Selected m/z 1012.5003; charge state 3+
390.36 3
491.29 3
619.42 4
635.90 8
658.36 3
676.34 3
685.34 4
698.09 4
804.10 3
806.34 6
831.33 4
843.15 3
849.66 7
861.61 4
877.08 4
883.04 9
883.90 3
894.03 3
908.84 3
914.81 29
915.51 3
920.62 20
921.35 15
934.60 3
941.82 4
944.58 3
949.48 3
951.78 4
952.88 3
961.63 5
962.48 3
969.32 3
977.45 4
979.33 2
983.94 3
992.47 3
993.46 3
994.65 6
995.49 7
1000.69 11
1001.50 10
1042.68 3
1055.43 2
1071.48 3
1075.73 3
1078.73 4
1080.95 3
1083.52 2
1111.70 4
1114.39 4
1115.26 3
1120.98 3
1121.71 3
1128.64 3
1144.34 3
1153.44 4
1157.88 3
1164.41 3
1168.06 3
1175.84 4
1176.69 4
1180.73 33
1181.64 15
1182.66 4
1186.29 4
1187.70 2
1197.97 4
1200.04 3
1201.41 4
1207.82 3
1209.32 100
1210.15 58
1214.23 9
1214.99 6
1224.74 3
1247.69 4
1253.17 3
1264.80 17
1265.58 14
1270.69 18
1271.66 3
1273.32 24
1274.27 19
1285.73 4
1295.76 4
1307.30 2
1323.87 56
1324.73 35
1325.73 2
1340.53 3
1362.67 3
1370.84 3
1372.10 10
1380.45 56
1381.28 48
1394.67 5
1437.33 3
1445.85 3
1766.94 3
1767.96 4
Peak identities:
y6: 806.34
y9 +QMV: 1164.41
y13^2: 861.61
y15^2 +TV: 961.63
y17^2 +EV: 1075.73
y19^2 +PL: 1180.73
y20^2 +G: 1209.32
y22^2 +TQ: 1323.87
y22^3: 883.04
y23^2 +L: 1380.45
y23^3: 920.62
b3 +YIL: 390.36
b5 +TQ: 619.42
b6 +G: 676.34
b17^2: 1000.69
y23-18^3 or y23-17^3: 914.81
y21^2 or b21^2: 1273.32
Sequences that fit:
- YILTQGPLEVTVSHFWQMVWEQESK: confident, 99%
Modifications: none | Calculated monoisotopic mass: 3034.4899 Da | Precursor error: -3.6 ppm | Explained intensity: 42% | Bonds covered: 10 of 24 | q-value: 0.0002 | Neutral mass: 3034.479 Da

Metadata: Species: Magallana gigas. Sample conditions: material: gill mitochondria; extract: phosphoprotein-enriched mitochondrial proteins. The protease used was trypsin. The fragment scans are low resolution (about ±0.5 m/z).